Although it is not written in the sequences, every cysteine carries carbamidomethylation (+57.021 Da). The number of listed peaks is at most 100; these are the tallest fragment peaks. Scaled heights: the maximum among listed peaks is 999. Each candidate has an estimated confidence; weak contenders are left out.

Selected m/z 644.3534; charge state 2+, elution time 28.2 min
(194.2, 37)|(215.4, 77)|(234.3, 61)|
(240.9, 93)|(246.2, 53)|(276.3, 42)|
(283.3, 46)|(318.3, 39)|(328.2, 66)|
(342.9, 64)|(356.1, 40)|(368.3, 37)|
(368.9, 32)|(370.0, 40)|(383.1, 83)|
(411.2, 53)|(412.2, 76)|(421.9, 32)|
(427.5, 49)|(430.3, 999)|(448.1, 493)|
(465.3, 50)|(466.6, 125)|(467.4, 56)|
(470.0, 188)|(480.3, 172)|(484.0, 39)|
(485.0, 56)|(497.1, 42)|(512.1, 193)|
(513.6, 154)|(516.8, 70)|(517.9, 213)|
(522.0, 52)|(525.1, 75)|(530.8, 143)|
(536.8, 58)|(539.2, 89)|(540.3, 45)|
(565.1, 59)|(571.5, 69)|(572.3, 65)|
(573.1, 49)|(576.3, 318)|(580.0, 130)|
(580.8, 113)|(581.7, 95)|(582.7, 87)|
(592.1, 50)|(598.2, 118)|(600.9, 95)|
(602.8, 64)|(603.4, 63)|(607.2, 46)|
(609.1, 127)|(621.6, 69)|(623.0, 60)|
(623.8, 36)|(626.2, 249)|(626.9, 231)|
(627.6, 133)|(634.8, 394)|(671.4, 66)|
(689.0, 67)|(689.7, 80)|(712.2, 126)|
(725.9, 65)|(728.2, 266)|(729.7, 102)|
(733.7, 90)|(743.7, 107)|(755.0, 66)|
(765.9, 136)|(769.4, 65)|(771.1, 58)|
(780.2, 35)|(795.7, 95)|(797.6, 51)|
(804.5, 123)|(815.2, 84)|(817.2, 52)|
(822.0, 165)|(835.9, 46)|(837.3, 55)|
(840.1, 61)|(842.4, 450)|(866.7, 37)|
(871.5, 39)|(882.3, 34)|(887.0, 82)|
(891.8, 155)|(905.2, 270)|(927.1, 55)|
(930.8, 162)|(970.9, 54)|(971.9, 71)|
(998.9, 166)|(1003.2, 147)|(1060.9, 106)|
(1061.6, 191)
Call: IIGVESLGAPGM[Oxidation]K
Assignment confidence: very high
Elemental formula: C56H98N14O18S | Mass error: +1.4 ppm | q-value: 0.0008 | Protein: L-threonine dehydratase (ilvA, A0A2T5IKX1) | Protein positions: 209-221 | Species: Trichococcus patagoniensis
What each peak is: {"383.1": "b(4)", "430.3": "y(4)-H2O", "448.1": "y(4)", "512.1": "b(5)", "576.3": "y(6)", "712.2": "b(7)", "769.4": "b(8)", "905.2": "y(9)", "1061.6": "y(11)"}

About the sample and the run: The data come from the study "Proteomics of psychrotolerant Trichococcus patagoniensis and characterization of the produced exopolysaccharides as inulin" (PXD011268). Sample source (organism): Trichococcus patagoniensis. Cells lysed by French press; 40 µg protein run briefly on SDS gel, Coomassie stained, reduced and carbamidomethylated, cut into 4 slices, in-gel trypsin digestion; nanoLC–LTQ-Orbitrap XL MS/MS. Cleavage enzyme: trypsin. Ions fragmented via CID. The fragment scans are low resolution (about ±0.5 m/z).